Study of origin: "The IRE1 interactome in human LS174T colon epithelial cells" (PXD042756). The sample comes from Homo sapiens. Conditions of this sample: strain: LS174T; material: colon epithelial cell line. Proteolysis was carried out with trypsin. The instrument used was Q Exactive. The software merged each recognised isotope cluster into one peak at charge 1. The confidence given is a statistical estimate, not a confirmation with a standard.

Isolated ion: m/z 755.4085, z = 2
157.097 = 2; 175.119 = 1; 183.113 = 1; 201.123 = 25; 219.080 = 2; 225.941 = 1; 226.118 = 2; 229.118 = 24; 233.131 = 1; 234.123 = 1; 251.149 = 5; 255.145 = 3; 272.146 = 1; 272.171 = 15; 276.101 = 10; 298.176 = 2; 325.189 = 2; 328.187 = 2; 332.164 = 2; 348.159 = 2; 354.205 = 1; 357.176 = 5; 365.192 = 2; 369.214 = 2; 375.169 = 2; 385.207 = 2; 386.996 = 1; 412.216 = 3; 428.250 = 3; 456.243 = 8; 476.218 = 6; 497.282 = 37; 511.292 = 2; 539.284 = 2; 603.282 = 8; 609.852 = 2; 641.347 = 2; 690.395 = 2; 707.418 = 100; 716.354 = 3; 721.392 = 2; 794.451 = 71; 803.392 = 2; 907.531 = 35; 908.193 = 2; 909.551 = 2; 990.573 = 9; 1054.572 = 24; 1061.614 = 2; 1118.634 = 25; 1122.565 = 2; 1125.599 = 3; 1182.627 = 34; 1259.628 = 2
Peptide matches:
#1 DLVGAM(ox)LSPLPQPR, probability 99%
Molecular formula: C66H112N18O20S
Theoretical neutral mass: 1508.8021 Da
Precursor error: +0.2 ppm
Bond coverage: 10 of 13
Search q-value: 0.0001
Ions assigned:
157.097 = 2 "internal-VG"; 175.119 = 1 "y1"; 183.113 = 1 "?"; 201.123 = 25 "a2"; 219.080 = 2 "internal-AM(ox)"; 225.941 = 1 "?"; 226.118 = 2 "internal-PQ"; 229.118 = 24 "b2"; 233.131 = 1 "?"; 234.123 = 1 "?"; 251.149 = 5 "?"; 255.145 = 3 "y2-NH3"; 272.146 = 1 "?"; 272.171 = 15 "y2"; 276.101 = 10 "internal-GAM(ox)"; 298.176 = 2 "internal-LSP"; 325.189 = 2 "?"; 328.187 = 2 "b3"; 332.164 = 2 "internal-AM(ox)L"; 348.159 = 2 "internal-M(ox)LS"; 354.205 = 1 "?"; 357.176 = 5 "?"; 365.192 = 2 "?"; 369.214 = 2 "?"; 375.169 = 2 "internal-VGAM(ox)"; 385.207 = 2 "b4"; 386.996 = 1 "?"; 412.216 = 3 "?"; 428.250 = 3 "a5"; 456.243 = 8 "b5"; 476.218 = 6 "?"; 497.282 = 37 "y4"; 511.292 = 2 "?"; 539.284 = 2 "b6-CH4SO"; 603.282 = 8 "b6"; 609.852 = 2 "?"; 641.347 = 2 "y12^2"; 690.395 = 2 "y6-NH3"; 707.418 = 100 "y6"; 716.354 = 3 "b7"; 721.392 = 2 "?"; 794.451 = 71 "y7"; 803.392 = 2 "b8"; 907.531 = 35 "y8"; 908.193 = 2 "?"; 909.551 = 2 "?"; 990.573 = 9 "y9-CH4SO"; 1054.572 = 24 "y9"; 1061.614 = 2 "y10-CH4SO"; 1118.634 = 25 "y11-CH4SO"; 1122.565 = 2 "?"; 1125.599 = 3 "y10"; 1182.627 = 34 "y11"; 1259.628 = 2 "?"